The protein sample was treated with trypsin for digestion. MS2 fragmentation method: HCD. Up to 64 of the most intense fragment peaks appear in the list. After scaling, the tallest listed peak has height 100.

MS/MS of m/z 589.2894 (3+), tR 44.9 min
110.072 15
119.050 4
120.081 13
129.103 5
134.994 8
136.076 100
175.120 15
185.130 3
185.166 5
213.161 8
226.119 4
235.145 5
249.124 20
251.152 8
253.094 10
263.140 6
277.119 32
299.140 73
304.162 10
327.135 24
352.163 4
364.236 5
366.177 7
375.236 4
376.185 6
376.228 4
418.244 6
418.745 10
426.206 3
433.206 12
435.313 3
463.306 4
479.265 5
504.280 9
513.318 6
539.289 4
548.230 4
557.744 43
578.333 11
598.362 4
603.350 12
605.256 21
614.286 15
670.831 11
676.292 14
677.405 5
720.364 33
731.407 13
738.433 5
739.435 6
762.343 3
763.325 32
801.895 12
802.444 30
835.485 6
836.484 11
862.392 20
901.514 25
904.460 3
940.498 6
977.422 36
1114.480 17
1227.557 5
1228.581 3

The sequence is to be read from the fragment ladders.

Given a precursor m/z of 589.2894 and a charge of 3+, the neutral mass equals 1764.846 Da.

y-ion series, C-terminus onward, starting at 19.018 (water plus a proton):
y1 175.120: +156.102 = R
y2 304.162: +129.042 = maybe E
y3 433.206: +129.044 = E
y4 548.230: +115.024 = D
y5 605.256: +57.026 = G
y6 676.292: +71.036 = A
y7 763.325: +87.033 = S
y8 862.392: +99.067 = V
y9 977.422: +115.030 = D
y10 1114.480: +137.058 = H
y11 1227.557: +113.077 = L/I
Final y -> MH+: 538.30 = a gap of unknown composition

b ladder as read from the N-terminus, with a proton (1.007) as the base:
b2 327.135: +326.128 = maybe Y + Y
b3 426.206: +99.071 = V
b4 539.289: +113.083 = L/I
b 904.460: +365.171 = a gap of unknown composition

That gives [326.128]VLLHDVSAGDE[129.042]R; these steps do not settle the rest. L = Leu or Ile.

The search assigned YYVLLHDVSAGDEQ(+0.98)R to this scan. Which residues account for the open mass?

326.128: YY, 326.127 by calculation
129.042: Q(+0.98), 129.043 by calculation
Peptide mass: 1764.832 Da (calculated).

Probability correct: 99%
Annotated peaks: 110.07 -> Imm-H, 136.08 -> Imm-Y, 175.12 -> y(1), 185.17 -> internal-VL-CO, 213.16 -> internal-VL, 235.15 -> internal-YV-CO, 251.15 -> internal-LH, 253.09 -> internal-HD, 263.14 -> internal-YV, 299.14 -> a(2), 304.16 -> y(2), 327.14 -> b(2), 352.16 -> internal-HDV, 364.24 -> internal-LLH, 366.18 -> internal-LHD, 376.23 -> internal-YVL, 426.21 -> b(3), 433.21 -> y(3), 463.31 -> internal-VLLH, 479.27 -> internal-LLHD, 539.29 -> b(4), 548.23 -> y(4), 557.74 -> y(10)++, 605.26 -> y(5), 614.29 -> y(11)++, 670.83 -> y(12)++, 676.29 -> y(6), 720.36 -> y(13)++, 763.33 -> y(7), 801.90 -> y(14)++, 862.39 -> y(8), 904.46 -> b(7), 977.42 -> y(9), 1114.48 -> y(10), 1227.56 -> y(11)